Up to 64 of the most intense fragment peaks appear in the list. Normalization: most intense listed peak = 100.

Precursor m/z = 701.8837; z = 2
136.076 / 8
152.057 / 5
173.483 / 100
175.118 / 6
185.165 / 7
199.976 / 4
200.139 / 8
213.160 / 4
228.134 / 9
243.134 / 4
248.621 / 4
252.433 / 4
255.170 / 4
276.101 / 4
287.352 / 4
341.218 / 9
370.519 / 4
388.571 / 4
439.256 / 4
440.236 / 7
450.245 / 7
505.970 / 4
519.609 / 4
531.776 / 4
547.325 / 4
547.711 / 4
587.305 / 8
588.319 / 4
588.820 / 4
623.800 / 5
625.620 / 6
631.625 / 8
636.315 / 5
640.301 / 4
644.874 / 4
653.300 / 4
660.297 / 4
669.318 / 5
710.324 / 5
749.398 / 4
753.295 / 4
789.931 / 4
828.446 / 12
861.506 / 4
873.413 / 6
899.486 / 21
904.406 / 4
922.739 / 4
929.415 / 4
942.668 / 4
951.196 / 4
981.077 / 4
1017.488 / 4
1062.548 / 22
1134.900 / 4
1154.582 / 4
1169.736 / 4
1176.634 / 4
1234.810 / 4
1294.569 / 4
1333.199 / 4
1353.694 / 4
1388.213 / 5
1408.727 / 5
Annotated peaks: 175.118 y1 +R; 440.236 y4 +HAG; 587.305 y5 +F; 828.446 y7 +QL; 899.486 y8 +A; 450.245 y8^2+; 1062.548 y9 +Y; 531.776 y9^2+; 588.319 y10^2+ +L; 228.134 b3 +GGI; 341.218 b4 +L; 200.139 a3; 136.076 immonium Y; 588.820 y10^2+ isotope
Best hit: GGILYAQLFHAGR - 0.99
Modifications: none | Formula: C65H99N19O16 | Error: +0.8 ppm | Source protein: NADH:flavin oxidoreductase/NADH oxidase N-terminal domain-containing protein (CHLRE_17g727300v5, A8J6R7) | Taxon: Chlamydomonas reinhardtii | Observed mass: 1401.753 Da | Order not shown by the fragments: G1-I3, Q7-L8, H10-G12

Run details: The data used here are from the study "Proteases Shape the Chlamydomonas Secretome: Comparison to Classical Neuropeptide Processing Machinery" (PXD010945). Sample species: Chlamydomonas reinhardtii. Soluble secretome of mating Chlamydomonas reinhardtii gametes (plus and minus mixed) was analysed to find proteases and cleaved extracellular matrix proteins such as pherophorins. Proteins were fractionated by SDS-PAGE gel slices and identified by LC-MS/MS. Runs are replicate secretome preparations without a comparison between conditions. Protease for the digest: trypsin. Spectra were recorded on Orbitrap Fusion using HCD fragmentation.